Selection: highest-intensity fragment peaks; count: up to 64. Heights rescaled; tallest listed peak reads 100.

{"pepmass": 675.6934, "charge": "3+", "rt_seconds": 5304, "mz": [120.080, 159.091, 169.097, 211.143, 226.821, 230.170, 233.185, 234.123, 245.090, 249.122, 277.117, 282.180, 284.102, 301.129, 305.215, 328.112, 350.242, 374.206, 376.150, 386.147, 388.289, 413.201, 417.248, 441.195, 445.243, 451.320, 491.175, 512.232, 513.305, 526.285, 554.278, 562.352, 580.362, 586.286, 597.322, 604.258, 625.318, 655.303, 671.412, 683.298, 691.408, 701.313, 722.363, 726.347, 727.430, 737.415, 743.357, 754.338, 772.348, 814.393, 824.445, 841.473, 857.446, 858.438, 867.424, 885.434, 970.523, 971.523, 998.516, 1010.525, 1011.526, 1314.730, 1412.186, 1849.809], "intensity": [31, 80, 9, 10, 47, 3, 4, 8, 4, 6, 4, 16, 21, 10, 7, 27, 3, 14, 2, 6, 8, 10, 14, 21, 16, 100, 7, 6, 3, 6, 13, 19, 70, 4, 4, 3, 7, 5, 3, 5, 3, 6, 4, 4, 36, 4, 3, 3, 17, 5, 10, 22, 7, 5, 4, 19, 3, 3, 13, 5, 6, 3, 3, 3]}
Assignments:
  451.320 y(1)+ +K(tmtpro)
  580.362 y(2)+ +E
  727.430 y(3)+ +F
  841.473 y(4)+ +N
  169.097 b(2)+ +AP
  282.180 b(3)+ +L
  445.243 b(4)+ +Y
  772.348 b(7)+ +PDD
  885.434 b(8)+ +I
  998.516 b(9)+ +L
  562.352 y(2)-H2O+
  824.445 y(4)-NH3+
  1010.525 y(5)-NH3+
  754.338 b(7)-H2O+
  867.424 b(8)-H2O+
  417.248 a(4)+
  970.523 a(9)+
  211.143 internal PL
  249.122 internal FE-CO
  277.117 internal FE
  301.129 internal WN
  328.112 internal PDD
  374.206 internal PLY
  376.150 internal YPD
  441.195 internal PDDI
  491.175 internal YPDD
  554.278 internal PDDIL
  586.286 internal PLYPD
  701.313 internal PLYPDD
  120.080 immonium F
  159.091 immonium W
  305.215 tag ion
  971.523 a(9)+ isotope
  1011.526 y(5)-NH3+ isotope
Rank 1: APLYPDDILWNFEK(tmtpro) (high)
Modified residues: a TMTpro tag on K14; Chemical formula: C91[13C]7H142N18[15N]2O26; Theoretical neutral mass: 2024.0580 Da; Precursor mass error: +0.2 ppm; Intensity explained: 76%; Bonds covered: 10 of 13; Precursor neutral mass: 2024.058 Da; Order not shown by the fragments: A1-P2, P5-D7

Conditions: Peptides were produced with trypsin as the protease. Instrument for these spectra: Orbitrap Fusion Lumos.